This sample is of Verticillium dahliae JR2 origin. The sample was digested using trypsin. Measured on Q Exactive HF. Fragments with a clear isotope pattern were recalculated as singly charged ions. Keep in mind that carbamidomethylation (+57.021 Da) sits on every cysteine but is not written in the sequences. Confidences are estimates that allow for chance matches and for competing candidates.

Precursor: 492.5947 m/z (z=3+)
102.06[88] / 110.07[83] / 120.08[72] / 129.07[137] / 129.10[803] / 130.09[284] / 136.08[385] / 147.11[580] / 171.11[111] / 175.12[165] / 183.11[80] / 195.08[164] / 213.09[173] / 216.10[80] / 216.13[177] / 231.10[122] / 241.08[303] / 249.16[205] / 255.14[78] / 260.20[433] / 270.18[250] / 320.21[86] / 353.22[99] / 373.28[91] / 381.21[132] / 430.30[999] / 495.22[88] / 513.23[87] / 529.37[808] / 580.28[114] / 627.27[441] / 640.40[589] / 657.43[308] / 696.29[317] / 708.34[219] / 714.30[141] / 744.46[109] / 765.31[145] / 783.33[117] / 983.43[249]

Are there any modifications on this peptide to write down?
No, there is none to report.

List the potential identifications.
#1 EESKGNSSQVGLIK [99%]

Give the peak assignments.
147.11 [y1]; 260.20 [y2]; 373.28 [y3]; 430.30 [y4]; 529.37 [y5]; 657.43 [y6]; 744.46 [y7]; 129.10 [y1-H2O]; 130.09 [y1-NH3]; 640.40 [y6-NH3]; 241.08 [b2-H2O]; 513.23 [b5-H2O]; 627.27 [b6-H2O]; 714.30 [b7-H2O]; 102.06 [a1]; 231.10 [a2]; 171.11 [internal GL]; 216.10 [internal SQ]; 216.13 [internal SK]; 270.18 [internal VGL]

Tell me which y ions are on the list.
y1, y2, y3, y4, y5, y6 and y7.

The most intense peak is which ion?
At m/z 430.30: y4, corresponding to the last 4 residues (GLIK), charge 1+.